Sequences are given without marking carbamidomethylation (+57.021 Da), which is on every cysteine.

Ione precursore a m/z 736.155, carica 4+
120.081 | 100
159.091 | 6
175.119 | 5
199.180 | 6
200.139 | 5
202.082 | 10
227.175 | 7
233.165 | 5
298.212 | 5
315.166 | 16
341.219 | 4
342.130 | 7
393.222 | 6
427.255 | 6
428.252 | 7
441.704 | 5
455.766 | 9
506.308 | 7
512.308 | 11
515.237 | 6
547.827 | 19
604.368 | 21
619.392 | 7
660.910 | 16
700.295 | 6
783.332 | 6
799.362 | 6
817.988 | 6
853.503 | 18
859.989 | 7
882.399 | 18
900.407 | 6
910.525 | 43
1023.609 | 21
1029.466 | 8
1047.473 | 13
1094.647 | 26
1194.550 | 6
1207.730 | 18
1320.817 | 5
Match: VPEDTWATFFLSNLLLALGPHLLAFR
How sure: 0.99
Monoisotopic mass: 2940.5902 Da; Backbone bonds with an ion: 15 of 25; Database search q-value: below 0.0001
Peak assignments:
120.081: immonium F
159.091: immonium W
175.119: y1
199.180: internal LL-28
202.082: internal SN
227.175: internal LL
298.212: internal LLA
315.166: internal LSN
341.219: internal NLL
342.130: internal PED
393.222: y3
427.255: y7(2+)
428.252: internal LSNL
455.766: y8(2+)
506.308: y4
512.308: y9(2+)
547.827: y10(2+)
604.368: y11(2+)
619.392: y5
660.910: y12(2+)
700.295: internal PEDTWA
799.362: b7
817.988: y15(2+)
853.503: y7
882.399: b8-18
900.407: b8
910.525: y8
1023.609: y9
1029.466: b9-18
1047.473: b9
1094.647: y10
1194.550: b10
1207.730: y11
1320.817: y12

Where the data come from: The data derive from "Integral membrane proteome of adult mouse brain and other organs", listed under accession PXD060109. The material is from Mus musculus. Enzyme used for proteolysis: trypsin.